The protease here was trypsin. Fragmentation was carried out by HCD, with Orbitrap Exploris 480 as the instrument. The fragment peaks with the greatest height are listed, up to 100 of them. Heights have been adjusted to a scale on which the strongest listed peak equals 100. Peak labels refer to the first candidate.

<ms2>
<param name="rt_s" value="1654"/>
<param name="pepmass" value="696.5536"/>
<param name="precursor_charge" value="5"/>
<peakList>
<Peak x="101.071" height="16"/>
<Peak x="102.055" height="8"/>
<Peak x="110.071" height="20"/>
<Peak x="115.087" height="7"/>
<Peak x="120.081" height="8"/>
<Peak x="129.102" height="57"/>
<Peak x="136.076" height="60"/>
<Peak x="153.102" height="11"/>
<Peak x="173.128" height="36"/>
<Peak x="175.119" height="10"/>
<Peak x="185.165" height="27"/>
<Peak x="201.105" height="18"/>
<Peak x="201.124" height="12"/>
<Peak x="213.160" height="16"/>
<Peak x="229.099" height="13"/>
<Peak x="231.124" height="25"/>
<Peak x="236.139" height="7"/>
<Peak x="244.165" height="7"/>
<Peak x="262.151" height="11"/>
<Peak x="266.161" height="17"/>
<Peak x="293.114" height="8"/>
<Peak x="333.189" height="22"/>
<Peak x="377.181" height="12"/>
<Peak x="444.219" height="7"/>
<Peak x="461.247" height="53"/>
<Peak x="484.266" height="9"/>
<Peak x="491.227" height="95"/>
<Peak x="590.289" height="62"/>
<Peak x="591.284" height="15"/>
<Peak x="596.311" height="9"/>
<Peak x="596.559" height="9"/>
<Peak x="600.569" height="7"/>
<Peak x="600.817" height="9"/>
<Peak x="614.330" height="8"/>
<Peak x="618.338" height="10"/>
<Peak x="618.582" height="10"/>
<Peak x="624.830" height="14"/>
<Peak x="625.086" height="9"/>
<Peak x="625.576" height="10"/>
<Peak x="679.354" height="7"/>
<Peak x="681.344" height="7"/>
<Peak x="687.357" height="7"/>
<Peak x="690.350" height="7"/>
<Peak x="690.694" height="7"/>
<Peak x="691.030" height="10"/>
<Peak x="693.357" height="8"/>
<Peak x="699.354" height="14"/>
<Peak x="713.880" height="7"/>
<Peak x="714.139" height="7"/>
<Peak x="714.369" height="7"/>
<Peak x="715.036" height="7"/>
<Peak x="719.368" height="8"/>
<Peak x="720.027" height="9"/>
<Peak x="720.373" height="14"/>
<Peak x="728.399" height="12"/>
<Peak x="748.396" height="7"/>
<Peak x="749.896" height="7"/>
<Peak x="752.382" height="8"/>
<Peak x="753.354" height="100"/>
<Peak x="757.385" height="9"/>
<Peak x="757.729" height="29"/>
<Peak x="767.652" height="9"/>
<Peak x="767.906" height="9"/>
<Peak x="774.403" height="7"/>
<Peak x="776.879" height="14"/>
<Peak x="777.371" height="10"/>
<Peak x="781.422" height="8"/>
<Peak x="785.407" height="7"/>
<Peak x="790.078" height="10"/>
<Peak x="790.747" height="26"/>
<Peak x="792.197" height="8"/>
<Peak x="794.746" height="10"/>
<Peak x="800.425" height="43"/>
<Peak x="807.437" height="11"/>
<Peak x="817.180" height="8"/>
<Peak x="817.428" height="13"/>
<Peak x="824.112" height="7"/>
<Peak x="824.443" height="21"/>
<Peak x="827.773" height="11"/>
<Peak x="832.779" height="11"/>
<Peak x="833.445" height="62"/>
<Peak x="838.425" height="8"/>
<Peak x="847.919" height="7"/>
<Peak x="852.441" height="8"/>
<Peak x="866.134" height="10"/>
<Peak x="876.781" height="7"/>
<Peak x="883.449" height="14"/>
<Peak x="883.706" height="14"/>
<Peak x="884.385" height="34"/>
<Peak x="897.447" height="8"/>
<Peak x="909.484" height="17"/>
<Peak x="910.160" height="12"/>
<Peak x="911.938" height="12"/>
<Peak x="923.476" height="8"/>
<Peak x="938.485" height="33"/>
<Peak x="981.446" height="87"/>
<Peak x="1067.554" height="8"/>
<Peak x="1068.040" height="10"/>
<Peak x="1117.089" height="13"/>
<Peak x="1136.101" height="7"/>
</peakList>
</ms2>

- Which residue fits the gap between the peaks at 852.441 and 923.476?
  The gap comes to 71.035. The residue that fits is alanine (A), residue mass 71.037.

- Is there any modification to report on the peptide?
  No, none.

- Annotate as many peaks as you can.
    175.119 y1 +R
  262.151 y2 +S
  333.189 y3 +A
  461.247 y4 +Q
  231.124 y4(2+)
  590.289 y5 +E
  884.385 y7 +MY
  981.446 y8 +P
  491.227 y8(2+)
  681.344 y17(3+)
  266.161 b2 +KH
  753.354 b6
  377.181 b6(2+)
  852.441 b7 +V
  923.476 b8 +A
  719.368 b12(2+)
  776.879 b13(2+) +D
  897.447 b15(2+) +LQ
  720.027 b18(3+) +KHV
  1136.101 b19(2+) +L
  757.729 b19(3+)
  800.425 b20(3+) +Q
  833.445 b21(3+) +V
  909.484 b23(3+) +PM
  444.219 y4-NH3
  824.443 a7
  173.128 TV-CO internal
  185.165 VL-CO internal
  201.105 PM-CO internal
  201.124 TV internal
  213.160 VL internal
  229.099 PM internal
  293.114 YE internal
  101.071 imm Q
  102.055 imm E
  110.071 imm H
  136.076 imm Y

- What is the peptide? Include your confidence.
  KHWEATVAQKEEDLQKHVLQVPMYEQASR, 0.90

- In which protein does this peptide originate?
  Capsular exopolysaccharide family (Amuc_1413, B2UKW3), residues 347 to 375.

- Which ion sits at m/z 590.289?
  m/z 590.289 = y5; the last 5 residues (EQASR), charge 1+.

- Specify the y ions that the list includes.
  y1, y2, y3, y4, y5, y7, y8 and y17.

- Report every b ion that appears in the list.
  b2, b6, b7, b8, b12, b13, b15, b18, b19, b20, b21 and b23.